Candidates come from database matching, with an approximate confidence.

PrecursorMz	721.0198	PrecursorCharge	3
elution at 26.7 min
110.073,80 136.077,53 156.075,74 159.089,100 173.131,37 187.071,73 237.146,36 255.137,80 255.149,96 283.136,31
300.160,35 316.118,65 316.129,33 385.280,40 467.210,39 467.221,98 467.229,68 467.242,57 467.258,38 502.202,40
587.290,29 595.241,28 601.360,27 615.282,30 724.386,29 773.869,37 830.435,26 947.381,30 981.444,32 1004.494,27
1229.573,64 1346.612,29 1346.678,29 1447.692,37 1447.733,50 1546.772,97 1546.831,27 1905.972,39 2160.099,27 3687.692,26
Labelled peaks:
m/z 159.089: Imm-W
m/z 467.221: y4
m/z 1546.772: y14
m/z 255.149: y2
m/z 110.073: Imm-H
m/z 156.075: y1
m/z 187.071: b2
m/z 316.118: b3
m/z 1229.573: y11-H2O
m/z 502.202: b4
m/z 1447.692: y13
m/z 773.869: y14^2
m/z 316.129: internal EW
m/z 615.282: b5
m/z 587.290: a5
m/z 1346.612: y12
m/z 1004.494: y9
m/z 830.435: y15^2
ID: GEEWLVTVQDTEAHVPDVH
Match probability: 99%
Modifications: none; Molecular formula: C95H141N25O33; Theoretical neutral mass: 2160.0124 Da; Intensity explained: 55%; Bonds covered: 10 of 18; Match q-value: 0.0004; Taxon: Homo sapiens; Precursor neutral mass: 2160.038 Da; Residues the ladder does not order: G1-E2, V8-D10, T11-V15, P16-D17

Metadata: The sample was sourced from Homo sapiens. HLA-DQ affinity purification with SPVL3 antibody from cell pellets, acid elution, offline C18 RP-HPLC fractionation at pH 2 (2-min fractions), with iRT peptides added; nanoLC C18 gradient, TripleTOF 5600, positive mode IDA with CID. Conditions of this sample: run type: fraction series; strain: IHW09060; material: HLA-homozygous B lymphoblastoid cells; medium: RPMI with 15% fetal bovine serum and sodium pyruvate; extract: HLA-DQ-bound peptides (SPVL3 antibody affinity eluate); fraction: RP-HPLC fraction 23. The peptides went into the measurement without being digested by a protease. Data acquired on TripleTOF 5600.